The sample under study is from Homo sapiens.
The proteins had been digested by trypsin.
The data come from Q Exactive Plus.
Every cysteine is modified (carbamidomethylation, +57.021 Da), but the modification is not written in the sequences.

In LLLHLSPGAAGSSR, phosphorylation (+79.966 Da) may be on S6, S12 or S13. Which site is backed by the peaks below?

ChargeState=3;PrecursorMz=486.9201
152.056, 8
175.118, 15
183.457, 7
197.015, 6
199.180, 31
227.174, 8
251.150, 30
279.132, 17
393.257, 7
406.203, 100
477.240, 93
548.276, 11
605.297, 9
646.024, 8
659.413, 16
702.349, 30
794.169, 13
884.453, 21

S6 is the modified position, so the peptide reads LLLHLS[Phospho]PGAAGSSR. Fits S6, not S12: y_4 at 406.203, y_5 at 477.240 and y_8 at 702.349. y_4 at 406.203, y_5 at 477.240 and y_8 at 702.349 can be matched with the modification on S6, but not with it on S13.

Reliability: 0.99
Annotated peaks:
y_1: 175.118
a_2: 199.180
b_2: 227.174
int(LH): 251.150
y_4: 406.203
y_5: 477.240
y_6: 548.276
y_7: 605.297
y_8: 702.349
y_10-H3PO4: 884.453